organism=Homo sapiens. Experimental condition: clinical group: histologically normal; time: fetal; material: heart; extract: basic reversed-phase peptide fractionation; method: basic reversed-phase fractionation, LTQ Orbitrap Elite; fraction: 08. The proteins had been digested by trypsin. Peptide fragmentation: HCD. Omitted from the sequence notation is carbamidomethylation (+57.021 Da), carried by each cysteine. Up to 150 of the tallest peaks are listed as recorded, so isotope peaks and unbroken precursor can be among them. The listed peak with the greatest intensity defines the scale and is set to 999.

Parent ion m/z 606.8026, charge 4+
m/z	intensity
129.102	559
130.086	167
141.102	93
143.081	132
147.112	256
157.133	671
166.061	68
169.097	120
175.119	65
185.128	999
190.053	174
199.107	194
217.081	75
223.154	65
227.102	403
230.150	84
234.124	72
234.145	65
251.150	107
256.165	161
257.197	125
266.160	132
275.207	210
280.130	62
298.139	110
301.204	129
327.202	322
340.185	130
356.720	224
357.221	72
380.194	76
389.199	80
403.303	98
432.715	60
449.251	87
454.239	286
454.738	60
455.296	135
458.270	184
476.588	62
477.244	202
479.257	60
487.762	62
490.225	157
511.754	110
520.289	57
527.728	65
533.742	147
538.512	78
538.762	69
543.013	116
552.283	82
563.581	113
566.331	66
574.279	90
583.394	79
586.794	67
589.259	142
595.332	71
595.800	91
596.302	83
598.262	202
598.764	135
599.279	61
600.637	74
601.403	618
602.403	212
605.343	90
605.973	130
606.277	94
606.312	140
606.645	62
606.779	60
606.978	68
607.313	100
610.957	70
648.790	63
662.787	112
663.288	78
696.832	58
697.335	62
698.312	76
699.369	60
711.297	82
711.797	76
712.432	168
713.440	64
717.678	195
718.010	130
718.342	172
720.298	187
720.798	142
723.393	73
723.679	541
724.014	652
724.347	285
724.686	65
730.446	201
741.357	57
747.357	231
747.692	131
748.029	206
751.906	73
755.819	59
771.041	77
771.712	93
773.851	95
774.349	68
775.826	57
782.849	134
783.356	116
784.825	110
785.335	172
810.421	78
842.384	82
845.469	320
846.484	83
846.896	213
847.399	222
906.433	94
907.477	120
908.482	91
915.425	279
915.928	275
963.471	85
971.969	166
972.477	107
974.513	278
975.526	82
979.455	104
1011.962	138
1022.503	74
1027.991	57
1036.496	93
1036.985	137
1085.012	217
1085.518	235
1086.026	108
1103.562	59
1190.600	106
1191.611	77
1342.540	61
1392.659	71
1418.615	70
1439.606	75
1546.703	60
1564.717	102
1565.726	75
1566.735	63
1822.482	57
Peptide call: IAAPELHKGDSDSEEDEPTKKK (confidence 99%)
Intensity explained: 65% | Protein: Proline-rich protein PRCC (PRCC, Q92733) | Observed mass: 2423.181 Da
Matched peaks: y1 at 147.112; y2 at 275.207; y3 at 403.303; y5 at 601.403; y5^2 at 301.204; y6 at 730.446; y7 at 845.469; y8 at 974.513; y8^2 at 487.762; y9 at 1103.562; y9^2 at 552.283; y10 at 1190.600; y10^2 at 595.800; y12 at 1392.659; y12^2 at 696.832; y14^2 at 782.849; y15^2 at 846.896; y16^2 at 915.425; y17^2 at 971.969; y18^2 at 1036.496; y19^2 at 1085.012; y19^3 at 723.679; y19^4 at 543.013; y20^3 at 747.357; y21^3 at 771.041; b2 at 185.128; b3 at 256.165; y1-18 at 129.102; y1-17 at 130.086; y2-18 at 257.197; y5-18 at 583.394; y6-18 at 712.432; y6-18^2 at 356.720; y10-18^2 at 586.794; y14-18 at 1546.703; y14-18^2 at 773.851; y16-18^2 at 906.433; a2 at 157.133; int AP-28 at 141.102; int AA at 143.081; int AP at 169.097; int PT at 199.107; int SE at 217.081; int LH-28 at 223.154; int PE at 227.102; int TK at 230.150; int LH at 251.150; int HK at 266.160; int APE-18 at 280.130; int APE at 298.139; int PTK at 327.202; int PEL at 340.185; int ELH at 380.194; int PTKK at 455.296; int PELH at 477.244; int PELHK at 605.343; y6-18^2 isotope at 357.221; y10^2 isotope at 596.302; y5 isotope at 602.403; y12^2 isotope at 697.335; y6-18 isotope at 713.440; y19^3 isotope at 724.014; y19^3 2nd isotope at 724.347; y19^3 3rd isotope at 724.686; y20^3 isotope at 747.692; y20^3 2nd isotope at 748.029; y14-18^2 isotope at 774.349; y14^2 isotope at 783.356; y15^2 isotope at 847.399; y16^2 isotope at 915.928; y17^2 isotope at 972.477; y19^2 isotope at 1085.518; y19^2 2nd isotope at 1086.026; y10 isotope at 1191.611